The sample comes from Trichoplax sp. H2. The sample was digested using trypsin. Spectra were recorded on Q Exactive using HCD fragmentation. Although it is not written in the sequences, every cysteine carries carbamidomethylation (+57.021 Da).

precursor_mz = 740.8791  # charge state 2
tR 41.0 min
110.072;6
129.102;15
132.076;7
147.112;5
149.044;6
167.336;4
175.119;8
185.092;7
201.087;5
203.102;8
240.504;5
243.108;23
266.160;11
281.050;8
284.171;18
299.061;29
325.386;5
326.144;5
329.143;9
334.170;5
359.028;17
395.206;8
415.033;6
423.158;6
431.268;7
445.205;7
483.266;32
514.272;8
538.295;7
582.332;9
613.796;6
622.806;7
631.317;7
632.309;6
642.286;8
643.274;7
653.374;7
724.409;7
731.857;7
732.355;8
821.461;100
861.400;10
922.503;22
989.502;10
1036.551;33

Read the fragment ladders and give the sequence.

The 2+ precursor ion, m/z 740.8791, has neutral mass 1479.744 Da.

y ladder as read from the C-terminus, with water plus a proton (19.018) as the base:
y1 147.112: +128.094 = K
y2 284.171: +137.059 = H
y4 483.266: +199.095 = possibly A + Q
y5 582.332: +99.066 = V
y6 653.374: +71.042 = A
y7 724.409: +71.035 = A
y8 821.461: +97.052 = P
y9 922.503: +101.042 = T
y10 1036.551: +114.048 = N
Remaining mass between the last y ion and MH+: 444.20 = unidentified residues

With a proton (1.007) as the starting point, the b ladder from the N-terminus reads:
b2 203.102: +202.095 = possibly A + M, or T + T
b4 445.205: +242.103 = possibly N + Q

The steps fix [202.095 Da][242.103 Da]NTPAAV[199.095 Da]HK, where a mass stands for residues that they leave open.

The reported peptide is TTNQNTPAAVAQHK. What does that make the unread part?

- TT: calculated 202.095, observed 202.095
- NQ: calculated 242.102, observed 242.103
- AQ: calculated 199.096, observed 199.095
Peptide mass: 1479.743 Da (calculated).

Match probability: 0.99
Fragment matches: 110.072 -> H immonium | 129.102 -> y1-H2O | 147.112 -> y1 | 185.092 -> b2-H2O | 203.102 -> b2 | 243.108 -> internal-NQ | 266.160 -> y2-H2O | 284.171 -> y2 | 395.206 -> y3-NH3 | 445.205 -> b4 | 483.266 -> y4 | 538.295 -> internal-PAAVAQ | 582.332 -> y5 | 631.317 -> y12-NH3++ | 642.286 -> b6-H2O | 653.374 -> y6 | 724.409 -> y7 | 821.461 -> y8 | 922.503 -> y9 | 1036.551 -> y10